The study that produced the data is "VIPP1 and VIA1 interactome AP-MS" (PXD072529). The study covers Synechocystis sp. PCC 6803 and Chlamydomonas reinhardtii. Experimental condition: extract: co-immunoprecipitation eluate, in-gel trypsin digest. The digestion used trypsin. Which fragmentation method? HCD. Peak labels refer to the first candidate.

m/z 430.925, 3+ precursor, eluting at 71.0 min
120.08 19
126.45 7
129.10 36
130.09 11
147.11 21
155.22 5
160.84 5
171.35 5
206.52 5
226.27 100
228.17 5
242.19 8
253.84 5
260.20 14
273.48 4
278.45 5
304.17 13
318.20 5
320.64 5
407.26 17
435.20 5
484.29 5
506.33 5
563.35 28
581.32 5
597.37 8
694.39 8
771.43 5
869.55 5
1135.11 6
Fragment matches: 147.11 y1 | 260.20 y2 | 407.26 y3 | 506.33 y4 | 563.35 y5 | 694.39 y6 | 242.19 b2 | 597.37 b5 | 129.10 y1-H2O | 130.09 y1-NH3 | 304.17 GVF internal | 484.29 KQLN internal | 120.08 F immonium
Proposed peptides:
1. LKQLNMGVFLK, confident, 99%
Modified residues: none; Chemical formula: C60H103N15O14S; Share of listed intensity explained: 51%; Bond coverage: 7 of 10; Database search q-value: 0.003; Measured neutral mass: 1289.753 Da